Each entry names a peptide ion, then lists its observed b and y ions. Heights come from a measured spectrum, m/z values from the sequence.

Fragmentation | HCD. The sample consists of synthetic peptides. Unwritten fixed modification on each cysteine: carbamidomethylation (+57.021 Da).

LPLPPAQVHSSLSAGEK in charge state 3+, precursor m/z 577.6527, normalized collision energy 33
ion 147.113: 98 (y1); ion 211.144: 322 (b2); ion 276.155: 12 (y2); ion 324.228: 38 (b3); ion 333.177: 42 (y3); ion 404.214: 31 (y4); ion 421.281: 7 (b4); ion 458.230: 26 (y9++);
ion 491.246: 35 (y5); ion 571.794: 8 (y11++); ion 604.330: 11 (y6); ion 607.312: 41 (y12++); ion 655.839: 266 (y13++); ion 691.362: 38 (y7); ion 704.365: 1000 (y14++); ion 760.907: 23 (y15++);
ion 778.394: 97 (y8); ion 816.498: 8 (b8); ion 915.453: 100 (y9); ion 1014.521: 40 (y10); ion 1142.580: 16 (y11); ion 1213.617: 30 (y12); ion 1310.670: 79 (y13)

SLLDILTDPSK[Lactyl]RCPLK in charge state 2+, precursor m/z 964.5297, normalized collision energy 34
ion 147.113: 1000 (y1); ion 201.123: 191 (b2); ion 260.197: 91 (y2); ion 314.207: 227 (b3); ion 357.250: 758 (y3); ion 429.234: 904 (b4); ion 542.318: 406 (b5); ion 655.403: 209 (b6);
ion 871.477: 122 (b8); ion 1172.609: 133 (y9)

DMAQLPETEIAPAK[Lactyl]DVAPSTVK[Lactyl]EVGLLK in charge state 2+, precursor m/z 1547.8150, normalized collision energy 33
ion 247.075: 318 (b2); ion 446.170: 300 (b4); ion 858.529: 390 (y7); ion 1242.730: 1000 (y11); ion 1313.767: 361 (y12); ion 1896.069: 472 (y17)

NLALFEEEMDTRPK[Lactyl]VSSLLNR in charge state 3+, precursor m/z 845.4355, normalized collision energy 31
ion 175.119: 323 (y1); ion 228.134: 1000 (b2); ion 299.171: 867 (b3); ion 402.246: 128 (y3); ion 412.255: 148 (b4); ion 621.370: 149 (y10++); ion 671.894: 754 (y11++); ion 689.394: 11 (y6);
ion 788.462: 32 (y7); ion 794.927: 154 (y13++); ion 859.449: 214 (y14++); ion 923.456: 97 (b15++); ion 923.970: 182 (y15++); ion 988.491: 607 (y16++); ion 1062.026: 669 (y17++); ion 1085.631: 24 (y9);
ion 1118.568: 567 (y18++); ion 1154.086: 304 (y19++); ion 1293.567: 51 (b11)

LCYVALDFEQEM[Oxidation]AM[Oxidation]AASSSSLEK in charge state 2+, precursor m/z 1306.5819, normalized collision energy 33
ion 147.113: 156 (y1); ion 276.155: 450 (y2); ion 389.239: 253 (y3); ion 476.271: 497 (y4); ion 563.304: 556 (y5); ion 737.368: 1000 (y7); ion 808.405: 800 (y8); ion 879.442: 500 (y9);
ion 1239.571: 249 (b10); ion 1368.614: 258 (b11)

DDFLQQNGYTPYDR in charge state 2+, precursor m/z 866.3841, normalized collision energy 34
ion 175.119: 552 (y1); ion 231.061: 244 (b2); ion 290.146: 73 (y2); ion 378.130: 700 (b3); ion 453.209: 38 (y3); ion 491.214: 140 (b4); ion 550.262: 1000 (y4); ion 619.272: 47 (b5);
ion 651.310: 379 (y5); ion 747.331: 20 (b6); ion 814.373: 105 (y6); ion 871.394: 423 (y7); ion 918.395: 10 (b8); ion 985.437: 585 (y8); ion 1113.496: 581 (y9); ion 1241.555: 435 (y10);
ion 1354.639: 106 (y11); ion 1557.649: 13 (b13)

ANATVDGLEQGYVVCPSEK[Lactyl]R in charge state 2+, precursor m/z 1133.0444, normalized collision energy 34
ion 175.119: 486 (y1); ion 186.087: 386 (b2); ion 257.124: 253 (b3); ion 375.235: 438 (y2); ion 688.362: 1000 (y5); ion 1266.615: 297 (y10)

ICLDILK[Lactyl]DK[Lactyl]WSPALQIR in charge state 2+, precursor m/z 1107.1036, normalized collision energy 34
ion 175.119: 443 (y1); ion 288.203: 214 (y2); ion 416.262: 232 (y3); ion 529.346: 122 (y4); ion 600.383: 60 (y5); ion 697.436: 1000 (y6); ion 784.468: 978 (y7); ion 970.546: 633 (y15++);
ion 970.547: 633 (y8); ion 1170.663: 868 (y9); ion 1285.690: 836 (y10); ion 1485.806: 692 (y11); ion 1598.890: 610 (y12); ion 1711.974: 119 (y13); ion 1827.001: 74 (y14)

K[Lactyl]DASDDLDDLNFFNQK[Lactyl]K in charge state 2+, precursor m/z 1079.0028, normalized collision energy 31
ion 147.113: 253 (y1); ion 316.150: 1000 (b2); ion 347.229: 393 (y2); ion 387.187: 658 (b3); ion 474.219: 270 (b4); ion 475.287: 124 (y3); ion 589.246: 404 (b5); ion 589.330: 406 (y4);
ion 704.273: 213 (b6); ion 736.399: 407 (y5); ion 817.357: 40 (b7); ion 883.467: 265 (y6); ion 905.892: 48 (b15++); ion 997.510: 472 (y7); ion 1005.950: 15 (b16++); ion 1047.411: 11 (b9);
ion 1110.594: 220 (y8); ion 1160.495: 40 (b10); ion 1225.621: 96 (y9); ion 1274.538: 21 (b11); ion 1340.648: 353 (y10); ion 1453.732: 122 (y11); ion 1568.759: 117 (y12); ion 1682.718: 17 (b14);
ion 1770.818: 49 (y14); ion 1841.855: 29 (y15)